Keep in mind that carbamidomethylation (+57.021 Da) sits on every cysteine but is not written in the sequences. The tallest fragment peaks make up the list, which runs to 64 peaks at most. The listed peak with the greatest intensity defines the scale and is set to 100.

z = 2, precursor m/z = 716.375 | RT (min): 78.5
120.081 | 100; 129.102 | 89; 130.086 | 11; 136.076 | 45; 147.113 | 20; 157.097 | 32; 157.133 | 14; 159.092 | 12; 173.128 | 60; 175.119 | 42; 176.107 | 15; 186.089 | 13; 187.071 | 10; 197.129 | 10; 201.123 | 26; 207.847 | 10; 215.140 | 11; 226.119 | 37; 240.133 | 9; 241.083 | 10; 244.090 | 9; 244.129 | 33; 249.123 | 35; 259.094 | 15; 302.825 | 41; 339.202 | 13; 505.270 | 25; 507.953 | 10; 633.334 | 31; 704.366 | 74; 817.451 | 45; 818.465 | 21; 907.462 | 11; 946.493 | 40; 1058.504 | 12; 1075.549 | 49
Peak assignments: y1 at 175.119; y4 at 505.270; y5 at 633.334; y6 at 704.366; y7 at 817.451; y8 at 946.493; b2 at 157.097; b3 at 244.129; y9-NH3 at 1058.504; b3-H2O at 226.119; b4-H2O at 339.202; a2 at 129.102; internal-SI-CO at 173.128; internal-SI at 201.123; internal-EE-H2O at 241.083; internal-EE at 259.094
Peptide matches:
#1 GVSIEELAQQTTR | secure
PTMs: none
Bond coverage: 8 of 12
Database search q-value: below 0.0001
Protein: Deoxyribonuclease (PMI0868, B4ETD6)
Position in protein: 236-248
Protein's organism: Proteus mirabilis
Observed mass: 1430.735 Da
Residues whose order the peaks leave open: G1-V2, I4-E5, Q10-T12

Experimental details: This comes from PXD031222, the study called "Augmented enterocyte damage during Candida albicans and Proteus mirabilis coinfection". Species listed for the study: Candida albicans and Proteus mirabilis HI4320. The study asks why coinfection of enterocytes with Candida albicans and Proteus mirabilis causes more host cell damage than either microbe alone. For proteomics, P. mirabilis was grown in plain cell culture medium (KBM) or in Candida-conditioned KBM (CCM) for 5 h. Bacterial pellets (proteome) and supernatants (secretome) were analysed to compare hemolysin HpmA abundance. Recorded for this sample: strain: HI4320; medium: KBM cell culture medium; treatment: none (unconditioned medium); time: 5 h. The peptides result from digestion with trypsin. Mass spectrometer used: Q Exactive HF.